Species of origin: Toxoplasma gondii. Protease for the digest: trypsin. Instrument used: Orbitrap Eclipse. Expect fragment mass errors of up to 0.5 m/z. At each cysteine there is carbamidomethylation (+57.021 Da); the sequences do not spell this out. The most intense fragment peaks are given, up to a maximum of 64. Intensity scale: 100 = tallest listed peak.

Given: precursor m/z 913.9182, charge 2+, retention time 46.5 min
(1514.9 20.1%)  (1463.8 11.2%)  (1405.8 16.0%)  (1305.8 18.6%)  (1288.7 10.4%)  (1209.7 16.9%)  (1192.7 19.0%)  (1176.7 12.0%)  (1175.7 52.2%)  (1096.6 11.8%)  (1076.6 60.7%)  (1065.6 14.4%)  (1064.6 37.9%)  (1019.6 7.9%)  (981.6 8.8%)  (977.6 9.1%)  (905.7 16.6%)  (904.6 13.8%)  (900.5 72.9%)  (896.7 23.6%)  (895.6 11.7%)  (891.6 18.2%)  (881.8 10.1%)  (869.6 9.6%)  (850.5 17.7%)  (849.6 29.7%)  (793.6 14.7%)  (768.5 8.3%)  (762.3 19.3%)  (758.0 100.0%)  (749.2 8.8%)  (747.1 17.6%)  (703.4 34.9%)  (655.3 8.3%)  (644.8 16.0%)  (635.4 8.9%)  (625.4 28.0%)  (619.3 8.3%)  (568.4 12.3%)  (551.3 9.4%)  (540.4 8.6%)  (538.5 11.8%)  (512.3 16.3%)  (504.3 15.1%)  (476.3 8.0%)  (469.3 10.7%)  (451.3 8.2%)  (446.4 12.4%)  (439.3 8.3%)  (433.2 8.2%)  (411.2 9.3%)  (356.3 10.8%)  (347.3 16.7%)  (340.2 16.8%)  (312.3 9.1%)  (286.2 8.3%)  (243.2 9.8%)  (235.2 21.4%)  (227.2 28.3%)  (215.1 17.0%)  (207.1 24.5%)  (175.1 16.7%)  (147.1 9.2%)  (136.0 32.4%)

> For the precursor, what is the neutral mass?
Applying (m/z − 1.00728) × 2 yields 1825.822 Da.

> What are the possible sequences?
1) AYESALQSTEQDDELK | 99%

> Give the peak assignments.
1175.7  y10-NH3
1064.6  y9
136.0  immonium Y
207.1  a2
235.2  b2
1192.7  y10
1305.8  y11
504.3  y4 or b5-H2O
1065.6  y9 isotope
1176.7  y10-NH3 isotope
1463.8  y13
1288.7  y11-NH3
147.1  y1
977.6  y8
635.4  b6
619.3  y5
433.2  b4-H2O
451.3  b4
476.3  b9^2

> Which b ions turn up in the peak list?
b2, b4, b6 and b9.

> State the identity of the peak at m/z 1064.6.
Peak m/z 1064.6 -> y9: the last 9 residues (STEQDDELK), charge 1+.

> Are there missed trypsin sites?
It has none.